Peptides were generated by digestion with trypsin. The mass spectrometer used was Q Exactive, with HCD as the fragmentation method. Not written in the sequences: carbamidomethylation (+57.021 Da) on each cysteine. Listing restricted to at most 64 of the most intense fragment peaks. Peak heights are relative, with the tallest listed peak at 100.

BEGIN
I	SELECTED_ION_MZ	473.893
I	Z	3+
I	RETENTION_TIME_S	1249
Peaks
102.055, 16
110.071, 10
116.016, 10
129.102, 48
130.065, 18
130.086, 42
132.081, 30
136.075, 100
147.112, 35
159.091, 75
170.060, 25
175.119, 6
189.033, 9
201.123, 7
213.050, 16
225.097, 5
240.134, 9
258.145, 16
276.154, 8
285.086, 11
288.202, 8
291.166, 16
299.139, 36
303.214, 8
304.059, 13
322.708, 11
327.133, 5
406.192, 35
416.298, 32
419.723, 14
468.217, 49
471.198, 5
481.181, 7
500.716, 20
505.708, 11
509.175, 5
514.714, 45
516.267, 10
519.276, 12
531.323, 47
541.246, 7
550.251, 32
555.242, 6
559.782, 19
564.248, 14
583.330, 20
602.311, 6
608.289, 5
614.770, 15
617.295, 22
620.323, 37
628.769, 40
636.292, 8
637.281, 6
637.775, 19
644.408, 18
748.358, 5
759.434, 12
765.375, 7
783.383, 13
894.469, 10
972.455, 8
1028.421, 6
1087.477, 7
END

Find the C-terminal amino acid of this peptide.
Residue: lysine (K).

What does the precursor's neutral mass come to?
From (m/z − 1.00728) × 3 we get 1418.657 Da.

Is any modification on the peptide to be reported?
Nope.

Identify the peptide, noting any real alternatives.
WDSHFRESVEK, 0.99

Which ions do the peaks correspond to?
- 102.055: imm. E
- 110.071: imm. H
- 129.102: y1-H2O
- 130.086: y1-NH3
- 147.112: y1
- 159.091: imm. W
- 258.145: y2-H2O
- 276.154: y2
- 468.217: parent-NH3^3
- 471.198: b7-NH3^2
- 514.714: b8-NH3^2
- 516.267: y8^2
- 559.782: y9^2
- 564.248: b9-NH3^2
- 608.289: y10-H2O^2
- 617.295: y10^2
- 628.769: b10-NH3^2
- 637.281: b10^2
- 894.469: y7
- 1028.421: b8-NH3

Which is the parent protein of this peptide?
MICOS complex subunit MIC60 (IMMT, Q16891), residues 67 to 77.

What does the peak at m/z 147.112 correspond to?
m/z 147.112 is identified as y1, representing the last residue (K), charge 1+.

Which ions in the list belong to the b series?
b10.

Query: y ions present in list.
y1, y2, y7, y8, y9 and y10.